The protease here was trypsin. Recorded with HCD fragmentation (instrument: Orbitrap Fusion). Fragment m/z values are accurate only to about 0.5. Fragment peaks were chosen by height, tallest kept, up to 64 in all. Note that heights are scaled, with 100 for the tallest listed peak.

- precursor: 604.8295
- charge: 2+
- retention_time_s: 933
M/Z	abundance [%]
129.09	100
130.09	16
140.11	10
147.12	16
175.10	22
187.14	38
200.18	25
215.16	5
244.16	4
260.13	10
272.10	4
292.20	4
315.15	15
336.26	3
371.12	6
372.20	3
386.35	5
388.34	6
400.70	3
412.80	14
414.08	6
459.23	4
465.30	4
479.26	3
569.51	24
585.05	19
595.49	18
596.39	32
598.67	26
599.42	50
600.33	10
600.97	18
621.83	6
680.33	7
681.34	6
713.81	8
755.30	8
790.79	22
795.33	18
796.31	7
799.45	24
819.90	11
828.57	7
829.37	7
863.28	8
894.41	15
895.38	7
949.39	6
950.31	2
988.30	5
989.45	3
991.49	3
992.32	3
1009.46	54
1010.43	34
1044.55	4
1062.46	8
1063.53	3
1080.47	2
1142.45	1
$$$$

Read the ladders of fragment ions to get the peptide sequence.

Precursor m/z = 604.8295, charge = 2+, neutral mass = 1207.644 Da.

y ladder, starting at 19.018 for water plus a proton, read from the C-terminus:
y1 147.12: +128.10 = K/Q
y2 260.13: +113.01 = L/I
y3 388.34: +128.21 = K/Q
y5 680.33: +291.99 = a gap that may be E + Y (this step gives no order)
y6 795.33: +115.00 = D
y7 894.41: +99.08 = V
y8 1009.46: +115.05 = D
Last y ion to MH+: 199.19 = a gap that may be A + K/Q (this step gives no order)

b ions, from the N-terminus, starting at a proton (1.007):
b2 200.18: +199.17 = a gap that may be A + K/Q (this step gives no order)
b3 315.15: +114.97 = D
b4 414.08: +98.93 = V
b? 949.39: +535.31 = a gap of unknown composition
b? 1062.46: +113.07 = L/I
How far from the last b ion to MH+ minus water? 128.18 = K/Q

These steps get as far as [199.17 Da]DVD[291.99 Da](K/Q)L(K/Q), leaving the gaps open. L is written for L/I.

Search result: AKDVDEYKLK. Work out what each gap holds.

199.17 Da is AK, whose residues add up to 199.132.
291.99 Da is EY, whose residues add up to 292.106.
Its calculated mass is 1207.645 Da, and the precursor gives 1207.644.

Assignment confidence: 99%
Peak assignments:
147.12 → y1
260.13 → y2
388.34 → y3
680.33 → y5
795.33 → y6
894.41 → y7
1009.46 → y8
569.51 → y9(2+)
200.18 → b2
315.15 → b3
414.08 → b4
949.39 → b8
1062.46 → b9
129.09 → y1-H2O
371.12 → y3-NH3
991.49 → y8-H2O
1044.55 → b9-H2O
796.31 → y6 iso1
895.38 → y7 iso1
950.31 → b8 iso1
1010.43 → y8 iso1
1063.53 → b9 iso1